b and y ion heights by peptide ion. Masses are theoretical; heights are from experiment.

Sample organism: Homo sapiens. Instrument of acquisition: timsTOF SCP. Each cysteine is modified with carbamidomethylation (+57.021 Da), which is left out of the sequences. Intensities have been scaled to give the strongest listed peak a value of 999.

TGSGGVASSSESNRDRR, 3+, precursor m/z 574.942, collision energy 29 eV
[303.130]=139 <b4>
[331.220]=322 <y2>
[360.151]=18 <b5>
[446.247]=117 <y3>
[459.220]=137 <b6>
[510.252]=137 <y8++>
[530.257]=251 <b7>
[553.768]=212 <y9++>
[597.284]=316 <y10++>
[617.289]=184 <b8>
[632.803]=999 <y11++>
[682.337]=465 <y12++>
[710.848]=84 <y13++>
[739.359]=160 <y14++>
[774.854]=246 <b16++>
[782.875]=678 <y15++>
[811.385]=322 <y16++>

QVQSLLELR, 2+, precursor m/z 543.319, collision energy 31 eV
[288.203]=589 <y2>
[356.193]=567 <b3>
[417.246]=540 <y3>
[530.330]=999 <y4>
[643.414]=254 <y5>
[669.393]=243 <b6>
[730.446]=859 <y6>
[858.504]=756 <y7>
[957.573]=427 <y8>

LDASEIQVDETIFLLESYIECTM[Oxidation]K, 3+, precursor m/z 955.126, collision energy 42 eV
[300.155]=772 <b3>
[387.187]=999 <b4>
[516.230]=218 <b5>
[629.314]=772 <b6>
[757.373]=583 <b7>
[882.433]=608 <y14++>
[1118.032]=613 <y18++>
[1174.574]=460 <y19++>
[1282.611]=45 <y21++>